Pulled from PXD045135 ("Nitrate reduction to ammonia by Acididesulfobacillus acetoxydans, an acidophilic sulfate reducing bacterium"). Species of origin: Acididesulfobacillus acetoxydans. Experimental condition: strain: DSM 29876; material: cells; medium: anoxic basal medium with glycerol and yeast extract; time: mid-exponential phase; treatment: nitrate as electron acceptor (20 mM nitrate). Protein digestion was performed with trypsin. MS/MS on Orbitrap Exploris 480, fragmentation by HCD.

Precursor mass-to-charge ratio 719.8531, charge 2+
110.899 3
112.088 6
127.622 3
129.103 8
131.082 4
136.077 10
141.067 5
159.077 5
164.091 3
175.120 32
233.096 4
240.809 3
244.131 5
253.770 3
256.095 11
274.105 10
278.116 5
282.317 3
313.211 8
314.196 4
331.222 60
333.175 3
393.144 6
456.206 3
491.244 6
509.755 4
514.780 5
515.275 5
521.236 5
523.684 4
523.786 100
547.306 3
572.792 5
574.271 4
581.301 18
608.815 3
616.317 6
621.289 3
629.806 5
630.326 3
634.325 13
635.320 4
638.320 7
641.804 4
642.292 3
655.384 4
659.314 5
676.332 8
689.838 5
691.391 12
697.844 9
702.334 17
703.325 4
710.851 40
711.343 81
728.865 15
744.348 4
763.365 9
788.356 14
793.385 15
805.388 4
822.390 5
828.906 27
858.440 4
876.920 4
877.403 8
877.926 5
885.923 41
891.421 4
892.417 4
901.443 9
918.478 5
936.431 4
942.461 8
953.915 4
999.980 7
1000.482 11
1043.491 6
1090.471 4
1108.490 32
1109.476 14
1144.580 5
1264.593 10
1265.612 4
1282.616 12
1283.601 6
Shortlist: {"YNDKLEETDRR": "99%"}
Mods: none | Formula: C59H95N19O23 | Calculated mass: 1437.6848 Da | Explained intensity: 58% | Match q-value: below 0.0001 | Protein: succinate dehydrogenase (DEACI_2530, A0A8S0X5Q6) | Protein's organism: Acididesulfobacillus acetoxydans | Neutral mass: 1437.692 Da
Peak labels: 523.786 = y8²⁺ | 711.343 = precursor-NH3²⁺ | 331.222 = y2 | 710.851 = precursor-H2O²⁺ | 175.120 = y1 | 1108.490 = b9 | 581.301 = y9²⁺ | 788.356 = y6-NH3 | 634.325 = b5 | 1264.593 = b10 | 136.077 = Y immonium | 901.443 = y7-NH3 | 763.365 = b6 | 313.211 = y2-H2O | 638.320 = y10²⁺ | 616.317 = b5-H2O | 112.088 = R-NH3 immonium | 393.144 = b3 | 514.780 = y8-H2O²⁺ | 244.131 = internal DK | 278.116 = b2 | 515.275 = y8-NH3²⁺ | 521.236 = b4 | 572.792 = y9-NH3²⁺ | 918.478 = y7 | 659.314 = y5-NH3 | 629.806 = y10-NH3²⁺ | 1144.580 = y9-NH3 | 805.388 = y6 | 892.417 = b7 | 314.196 = y2-NH3 | 1090.471 = b9-H2O | 547.306 = y4